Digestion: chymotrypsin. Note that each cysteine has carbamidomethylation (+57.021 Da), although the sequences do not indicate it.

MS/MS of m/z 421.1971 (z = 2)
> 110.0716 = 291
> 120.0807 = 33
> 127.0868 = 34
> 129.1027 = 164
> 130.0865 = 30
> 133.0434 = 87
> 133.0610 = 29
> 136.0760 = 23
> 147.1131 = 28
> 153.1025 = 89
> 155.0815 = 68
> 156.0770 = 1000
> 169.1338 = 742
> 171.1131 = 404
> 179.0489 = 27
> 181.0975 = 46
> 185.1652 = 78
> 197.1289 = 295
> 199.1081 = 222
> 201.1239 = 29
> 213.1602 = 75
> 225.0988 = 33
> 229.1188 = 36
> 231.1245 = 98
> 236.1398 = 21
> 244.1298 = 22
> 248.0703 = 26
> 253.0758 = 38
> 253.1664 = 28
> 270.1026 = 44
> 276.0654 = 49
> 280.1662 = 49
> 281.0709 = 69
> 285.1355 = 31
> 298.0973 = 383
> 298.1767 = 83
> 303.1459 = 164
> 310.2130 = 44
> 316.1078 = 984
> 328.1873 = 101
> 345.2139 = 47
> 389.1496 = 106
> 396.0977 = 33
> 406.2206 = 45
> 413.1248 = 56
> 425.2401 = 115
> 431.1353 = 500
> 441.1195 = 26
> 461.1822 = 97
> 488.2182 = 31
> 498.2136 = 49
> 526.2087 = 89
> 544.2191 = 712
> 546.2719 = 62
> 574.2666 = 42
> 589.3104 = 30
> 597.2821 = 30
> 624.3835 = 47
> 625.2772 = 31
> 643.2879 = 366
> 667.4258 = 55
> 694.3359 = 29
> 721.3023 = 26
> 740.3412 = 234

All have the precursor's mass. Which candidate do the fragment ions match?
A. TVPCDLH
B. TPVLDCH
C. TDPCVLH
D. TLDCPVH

B - TPVLDCH. Matching b and y ions: 5 for A, 8 for B, 2 for C and 2 for D.

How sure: very strong, 99%
Peak labels: 156.08 y1, 316.11 y2, 431.14 y3, 544.22 y4, 643.29 y5, 740.34 y6, 199.11 b2, 298.18 b3, 298.10 y2-H2O, 413.12 y3-H2O, 526.21 y4-H2O, 625.28 y5-H2O, 181.10 b2-H2O, 280.17 b3-H2O, 171.11 a2, 169.13 internal-PV-CO, 185.17 internal-VL-CO, 197.13 internal-PV, 201.12 internal-LD-CO, 213.16 internal-VL, 229.12 internal-LD, 248.07 internal-DC-CO, 276.07 internal-DC, 310.21 internal-PVL, 328.19 internal-VLD, 389.15 internal-LDC, 425.24 internal-PVLD, 488.22 internal-VLDC, 110.07 imm. H, 133.04 imm. C(cam)